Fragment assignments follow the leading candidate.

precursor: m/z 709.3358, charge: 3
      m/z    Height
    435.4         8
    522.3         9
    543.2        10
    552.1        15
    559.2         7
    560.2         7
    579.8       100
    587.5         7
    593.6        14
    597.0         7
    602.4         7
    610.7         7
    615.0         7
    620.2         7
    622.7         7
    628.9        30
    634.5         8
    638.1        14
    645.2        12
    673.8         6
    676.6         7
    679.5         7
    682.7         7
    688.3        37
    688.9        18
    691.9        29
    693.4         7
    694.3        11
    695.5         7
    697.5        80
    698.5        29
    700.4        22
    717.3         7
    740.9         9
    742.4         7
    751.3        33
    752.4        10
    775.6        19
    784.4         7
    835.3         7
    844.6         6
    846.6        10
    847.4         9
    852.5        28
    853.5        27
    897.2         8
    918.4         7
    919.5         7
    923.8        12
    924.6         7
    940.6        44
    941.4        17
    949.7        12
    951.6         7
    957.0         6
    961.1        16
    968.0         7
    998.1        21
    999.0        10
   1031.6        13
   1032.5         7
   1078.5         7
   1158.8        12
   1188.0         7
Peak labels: y4 435.4 | y5 522.3 | y7 694.3 | y8 751.3 | y9 852.5 | y16++ 784.4 | y20++ 949.7 | b6 559.2 | b9 918.4 | b10 1031.6 | b11++ 552.1 | b12++ 602.4 | b13++ 638.1 | b14++ 688.3 | b18++ 846.6 | y12-NH3 1078.5 | y16-H2O++ 775.6 | y19-H2O++ 897.2 | y20-H2O++ 940.6 | y21-H2O++ 998.1 | b13-H2O++ 628.9 | b14-H2O++ 679.5 | y8 isotope 752.4 | b10 isotope 1032.5
Ranking:
  IDSSGVMEVIATATGN(+0.98)GSSSNK (80%)
  another sequence or form (20%)
Neutral mass: 2124.986 Da

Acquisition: The study covers Bathymodiolus thermophilus and Bathymodiolus azoricus. Cleavage enzyme: trypsin. Fragment m/z values are accurate only to about 0.5.